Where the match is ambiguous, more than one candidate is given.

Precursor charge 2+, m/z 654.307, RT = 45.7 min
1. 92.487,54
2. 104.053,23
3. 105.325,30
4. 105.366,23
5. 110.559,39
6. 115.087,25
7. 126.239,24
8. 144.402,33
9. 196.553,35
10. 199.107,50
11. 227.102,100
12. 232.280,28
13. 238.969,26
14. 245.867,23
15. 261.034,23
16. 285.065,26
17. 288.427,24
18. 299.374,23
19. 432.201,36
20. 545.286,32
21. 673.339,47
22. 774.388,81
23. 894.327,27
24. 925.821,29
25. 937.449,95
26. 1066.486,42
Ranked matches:
1. GSPEYTQLC[Carbamidomethyl]PR	0.99
Molecular formula: C55H86N16O19S; Calculated monoisotopic mass: 1306.5976 Da; Share of listed intensity explained: 33%; Backbone bonds with an ion: 6 of 10; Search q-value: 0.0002; Protein match: Fibrillin-1 (FBN1, A0A671W8Z4); Position in protein: 964-974; Organism: Sparus aurata; Precursor neutral mass: 1306.599 Da; Residues the ladder does not order: G1-P3, C9-R11
Fragment annotation:
  432.201 y3
  545.286 y4
  673.339 y5
  774.388 y6
  937.449 y7
  1066.486 y8

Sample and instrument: The biological material was derived from Sparus aurata. Recorded for this sample: material: liver; trial: net handling; time: 45 days. The digesting enzyme was trypsin. Analysis was carried out on Q Exactive.